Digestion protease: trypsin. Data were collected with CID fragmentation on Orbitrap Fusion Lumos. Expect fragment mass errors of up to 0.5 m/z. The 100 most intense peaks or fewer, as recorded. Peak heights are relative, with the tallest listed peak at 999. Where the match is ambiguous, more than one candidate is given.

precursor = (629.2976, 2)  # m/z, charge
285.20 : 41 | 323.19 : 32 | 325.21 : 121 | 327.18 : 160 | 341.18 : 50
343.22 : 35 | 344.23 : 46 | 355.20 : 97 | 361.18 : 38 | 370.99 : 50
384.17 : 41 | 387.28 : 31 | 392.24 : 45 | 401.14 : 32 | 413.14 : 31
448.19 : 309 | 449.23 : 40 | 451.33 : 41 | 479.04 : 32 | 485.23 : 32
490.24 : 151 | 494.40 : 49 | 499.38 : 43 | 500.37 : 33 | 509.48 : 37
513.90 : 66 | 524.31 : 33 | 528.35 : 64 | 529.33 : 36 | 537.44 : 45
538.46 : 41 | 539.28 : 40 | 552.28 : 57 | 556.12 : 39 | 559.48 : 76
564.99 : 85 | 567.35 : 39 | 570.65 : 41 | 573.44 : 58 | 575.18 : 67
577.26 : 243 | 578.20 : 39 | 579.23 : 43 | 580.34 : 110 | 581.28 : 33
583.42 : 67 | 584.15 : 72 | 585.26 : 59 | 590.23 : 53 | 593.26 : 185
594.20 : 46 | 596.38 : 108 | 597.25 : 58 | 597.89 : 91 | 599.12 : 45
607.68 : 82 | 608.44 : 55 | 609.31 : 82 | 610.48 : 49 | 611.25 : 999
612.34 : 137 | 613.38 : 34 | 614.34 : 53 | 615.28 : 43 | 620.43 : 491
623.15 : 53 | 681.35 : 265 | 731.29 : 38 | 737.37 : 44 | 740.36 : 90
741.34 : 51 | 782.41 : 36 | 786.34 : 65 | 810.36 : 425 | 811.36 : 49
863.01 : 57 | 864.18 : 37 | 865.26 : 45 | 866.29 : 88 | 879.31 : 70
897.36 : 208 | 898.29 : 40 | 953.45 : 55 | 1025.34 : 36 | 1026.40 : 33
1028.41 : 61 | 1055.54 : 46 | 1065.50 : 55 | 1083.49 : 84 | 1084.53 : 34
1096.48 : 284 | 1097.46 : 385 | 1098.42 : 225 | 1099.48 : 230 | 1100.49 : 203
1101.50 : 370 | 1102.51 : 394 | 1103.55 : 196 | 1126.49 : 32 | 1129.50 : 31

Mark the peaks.
620.43 precursor-H2O^2, 810.36 b4, 448.19 y3, 681.35 b3, 577.26 y4, 897.36 b5, 866.29 y6, 1083.49 b6, 879.31 b5-H2O, 552.28 b2, 1065.50 b6-H2O, 811.36 b4+i, 392.24 b1, 449.23 y3+i, 898.29 b5+i, 578.20 y4+i, 361.18 y2, 343.22 y2-H2O, 1084.53 b6+i, 524.31 a2

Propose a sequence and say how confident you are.
(+304.21)-SC(+57.02)EESWR
Probability correct: 95%

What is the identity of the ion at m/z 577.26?
That's y4 at m/z 577.26, in other words the last 4 residues (ESWR), charge 1+.

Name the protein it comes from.
Kinesin-like protein KIF1C (Kif1c, O35787), residues 681 to 687.